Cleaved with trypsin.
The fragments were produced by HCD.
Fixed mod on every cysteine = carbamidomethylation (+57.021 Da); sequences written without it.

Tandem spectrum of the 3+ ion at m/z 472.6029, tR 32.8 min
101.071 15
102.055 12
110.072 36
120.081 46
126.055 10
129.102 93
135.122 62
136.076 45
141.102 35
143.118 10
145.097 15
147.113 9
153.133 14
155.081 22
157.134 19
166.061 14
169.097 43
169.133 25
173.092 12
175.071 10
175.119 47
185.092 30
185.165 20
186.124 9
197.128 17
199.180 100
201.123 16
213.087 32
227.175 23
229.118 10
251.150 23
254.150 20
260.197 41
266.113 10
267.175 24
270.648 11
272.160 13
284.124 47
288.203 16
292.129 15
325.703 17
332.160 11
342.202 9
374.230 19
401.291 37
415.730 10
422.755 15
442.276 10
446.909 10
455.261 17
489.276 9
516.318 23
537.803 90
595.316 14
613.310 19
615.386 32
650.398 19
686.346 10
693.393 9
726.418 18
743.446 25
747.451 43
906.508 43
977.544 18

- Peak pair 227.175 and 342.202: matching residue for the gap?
  The difference is 115.027, which corresponds to aspartate (D), residue mass 115.027.

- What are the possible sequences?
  {"ILDPAYQVDK(+6)GGK(+6)": 0.99}

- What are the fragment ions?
  199.180 a2+
537.803 y10++
135.122 y1-H2O+
284.124 int DPA
136.076 immonium Y
906.508 y8+
401.291 y4+
615.386 y6+
743.446 y7+
267.175 y3+
516.318 y5+
227.175 b2+
726.418 y7-NH3+
977.544 y9+
101.071 immonium Q
153.133 y1+
595.316 y11++
332.160 int PAY
342.202 b3+
489.276 y9++

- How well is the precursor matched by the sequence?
  Since the calculated m/z is 472.6026, the error works out to +0.7 ppm.

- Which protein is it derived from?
  Myosin-binding protein C, slow-type (Mybpc1, A0A571BEN1), residues 244 to 256.

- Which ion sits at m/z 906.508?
  At m/z 906.508: y8+, corresponding to the last 8 residues (YQVDKGGK), charge 1+.

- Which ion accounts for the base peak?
  Ion: a2+. m/z: 199.180. Corresponds to the first 2 residues (IL), charge 1+, minus CO.